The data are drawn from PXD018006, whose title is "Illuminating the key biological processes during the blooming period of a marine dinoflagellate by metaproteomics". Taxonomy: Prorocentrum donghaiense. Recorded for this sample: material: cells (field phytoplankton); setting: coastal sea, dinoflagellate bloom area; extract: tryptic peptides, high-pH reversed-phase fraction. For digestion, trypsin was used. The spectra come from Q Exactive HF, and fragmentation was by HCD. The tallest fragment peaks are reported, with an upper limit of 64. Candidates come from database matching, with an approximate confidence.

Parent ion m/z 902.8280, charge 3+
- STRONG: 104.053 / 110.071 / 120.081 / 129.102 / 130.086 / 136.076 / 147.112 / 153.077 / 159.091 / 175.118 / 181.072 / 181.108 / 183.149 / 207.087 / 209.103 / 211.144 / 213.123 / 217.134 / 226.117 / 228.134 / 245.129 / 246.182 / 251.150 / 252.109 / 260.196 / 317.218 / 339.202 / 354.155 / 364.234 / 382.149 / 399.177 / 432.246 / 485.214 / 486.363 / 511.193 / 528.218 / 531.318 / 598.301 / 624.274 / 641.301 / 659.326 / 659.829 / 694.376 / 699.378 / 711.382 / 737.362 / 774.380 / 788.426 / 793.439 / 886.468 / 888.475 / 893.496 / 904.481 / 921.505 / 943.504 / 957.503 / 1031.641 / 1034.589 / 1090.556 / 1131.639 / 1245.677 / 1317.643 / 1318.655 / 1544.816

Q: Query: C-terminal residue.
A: That is lysine (K).

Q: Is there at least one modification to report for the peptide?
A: Yes, the peptide carries carbamylation on the N-terminus.

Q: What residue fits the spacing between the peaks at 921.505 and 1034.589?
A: The spacing comes out at 113.084. That corresponds to leucine or isoleucine (L/I), residue mass 113.084.

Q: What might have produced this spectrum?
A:
1. (carb)-HAFEIIHLLTDKNPIQVYVDAVK (good)

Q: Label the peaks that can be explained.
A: imm H (110.071); imm F (120.081); y1-H2O (129.102); y1-NH3 (130.086); imm Y (136.076); y1 (147.112); a1 (153.077); b1 (181.072); internal PI-CO (183.149); internal PI (211.144); internal QV (228.134); y2 (246.182); internal IH (251.150); b2 (252.109); y3 (317.218); internal PIQ (339.202); internal IIH (364.234); b3 (399.177); y4 (432.246); b4 (528.218); y5 (531.318); b5 (641.301); y6 (694.376); b13++ (788.426); y7 (793.439); b15++ (893.496); y8-NH3 (904.481); y8 (921.505); b16++ (957.503); y9 (1034.589); y10 (1131.639); y11 (1245.677)

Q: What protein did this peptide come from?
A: Small ribosomal subunit protein uS7 domain-containing protein (PCOR1329_LOCUS67788, A0ABN9WM38, Prorocentrum cordatum), residues 244 to 266 (not unique: other genes encoding it, 3).